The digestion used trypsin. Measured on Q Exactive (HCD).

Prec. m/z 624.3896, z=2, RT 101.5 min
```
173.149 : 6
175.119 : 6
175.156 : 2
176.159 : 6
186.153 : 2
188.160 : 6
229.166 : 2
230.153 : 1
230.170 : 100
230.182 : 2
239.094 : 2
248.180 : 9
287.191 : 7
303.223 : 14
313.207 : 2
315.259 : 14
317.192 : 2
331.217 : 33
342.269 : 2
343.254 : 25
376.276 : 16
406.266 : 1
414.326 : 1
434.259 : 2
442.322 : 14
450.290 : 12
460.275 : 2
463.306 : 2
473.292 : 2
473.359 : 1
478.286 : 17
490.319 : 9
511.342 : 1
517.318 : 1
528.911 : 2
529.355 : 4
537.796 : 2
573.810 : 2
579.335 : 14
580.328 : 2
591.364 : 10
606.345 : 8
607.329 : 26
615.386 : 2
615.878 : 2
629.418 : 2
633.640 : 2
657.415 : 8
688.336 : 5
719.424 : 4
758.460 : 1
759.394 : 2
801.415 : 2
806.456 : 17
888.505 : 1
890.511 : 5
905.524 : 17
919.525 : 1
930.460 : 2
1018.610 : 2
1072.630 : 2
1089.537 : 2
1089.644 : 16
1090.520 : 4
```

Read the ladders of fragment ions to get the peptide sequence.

The neutral mass is 1246.765 Da for the 2+ precursor at m/z 624.3896.

y fragments, read from the C-terminus, starting with one water and one proton (19.018):
y1 376.276: +357.258 = K(+229.16)
y2 490.319: +114.043 = N
y3 591.364: +101.045 = T
y4 719.424: +128.060 = Q
y5 806.456: +87.032 = S
y6 905.524: +99.068 = V
What is left from the last y ion to MH+: 342.25 = L/I with the terminal +229.16

The b series goes from the N-terminus, and its starting value is a proton (1.007):
b1 343.254: +342.247 = L/I with the terminal +229.16
b2 442.322: +99.068 = V
b3 529.355: +87.033 = S
b4 657.415: +128.060 = Q
b5 758.460: +101.045 = T
The gap from the last b ion to the whole peptide (MH+, less water) is 471.30, which corresponds to a gap, perhaps K(+229.16) + N

Peptide match (tmt)-IVSQTNK(tmt); calc. mass 1246.765 Da. Telling L from I takes more than these masses.

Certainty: 99%
What each peak is: y(1) at 376.276 | y(2) at 490.319 | y(3) at 591.364 | y(4) at 719.424 | y(5) at 806.456 | y(6) at 905.524 | b(1) at 343.254 | b(2) at 442.322 | b(3) at 529.355 | b(4) at 657.415 | b(5) at 758.460 | y(2)-NH3 at 473.292 | y(6)-NH3 at 888.505 | b(3)-H2O at 511.342 | a(1) at 315.259 | a(2) at 414.326 | a(4) at 629.418 | prec-H2O++ at 615.386 | prec-NH3++ at 615.878 | cleaved tag at 230.170